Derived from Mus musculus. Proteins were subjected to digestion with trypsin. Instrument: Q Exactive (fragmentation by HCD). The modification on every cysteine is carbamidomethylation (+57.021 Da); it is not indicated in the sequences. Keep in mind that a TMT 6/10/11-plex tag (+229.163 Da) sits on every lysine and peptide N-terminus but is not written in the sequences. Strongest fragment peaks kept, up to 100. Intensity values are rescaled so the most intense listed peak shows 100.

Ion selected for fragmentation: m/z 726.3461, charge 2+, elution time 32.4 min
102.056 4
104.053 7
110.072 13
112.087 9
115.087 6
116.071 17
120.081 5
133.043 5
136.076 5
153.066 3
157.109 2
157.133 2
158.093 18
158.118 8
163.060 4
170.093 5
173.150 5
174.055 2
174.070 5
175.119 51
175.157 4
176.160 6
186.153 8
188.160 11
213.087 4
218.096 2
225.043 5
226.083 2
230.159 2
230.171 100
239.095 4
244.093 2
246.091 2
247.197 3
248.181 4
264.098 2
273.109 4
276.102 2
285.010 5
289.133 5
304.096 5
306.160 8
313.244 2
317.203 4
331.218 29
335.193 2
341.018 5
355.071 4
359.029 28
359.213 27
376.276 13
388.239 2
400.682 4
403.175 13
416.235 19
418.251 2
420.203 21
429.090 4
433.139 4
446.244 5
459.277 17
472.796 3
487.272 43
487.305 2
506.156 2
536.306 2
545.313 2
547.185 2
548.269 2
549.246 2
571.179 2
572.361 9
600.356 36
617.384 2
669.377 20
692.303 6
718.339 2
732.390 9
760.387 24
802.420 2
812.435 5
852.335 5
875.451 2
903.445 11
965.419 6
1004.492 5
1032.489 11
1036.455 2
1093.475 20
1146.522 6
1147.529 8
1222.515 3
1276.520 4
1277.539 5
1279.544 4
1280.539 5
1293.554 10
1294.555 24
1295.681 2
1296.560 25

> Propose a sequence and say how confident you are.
{"EGALCE[+14.0157]ENMR": "90%"}

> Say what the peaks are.
175.12 is y1 | 306.16 is y2 | 420.20 is y3 | 549.25 is y4 | 692.30 is y5 | 852.34 is y6 | 965.42 is y7 | 1036.46 is y8 | 1093.48 is y9 | 359.21 is b1 | 416.24 is b2 | 487.27 is b3 | 600.36 is b4 | 760.39 is b5 | 903.45 is b6 | 1032.49 is b7 | 1146.52 is b8 | 157.11 is y1-18 | 158.09 is y1-17 | 289.13 is y2-17 | 403.18 is y3-17 | 331.22 is a1 | 388.24 is a2 | 459.28 is a3 | 572.36 is a4 | 732.39 is a5 | 875.45 is a6 | 1004.49 is a7 | 218.10 is internal-NM-28 | 226.08 is internal-EN-18 | 244.09 is internal-EN | 246.09 is internal-NM | 273.11 is internal-E[+14.0157]E | 276.10 is internal-CE[+14.0157]-28 | 304.10 is internal-CE[+14.0157] | 433.14 is internal-CE[+14.0157]E | 547.19 is internal-CE[+14.0157]EN | 102.06 is immonium E | 104.05 is immonium M | 112.09 is immonium R-17 | 133.04 is immonium C(cam) | 230.17 is intact tag | 1147.53 is b8 M+1

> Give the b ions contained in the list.
b1, b2, b3, b4, b5, b6, b7 and b8.

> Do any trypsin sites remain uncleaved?
The peptide contains none.

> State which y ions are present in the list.
y1, y2, y3, y4, y5, y6, y7, y8 and y9.

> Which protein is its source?
Elongation factor 2 (Eef2, P58252), residues 689 to 698.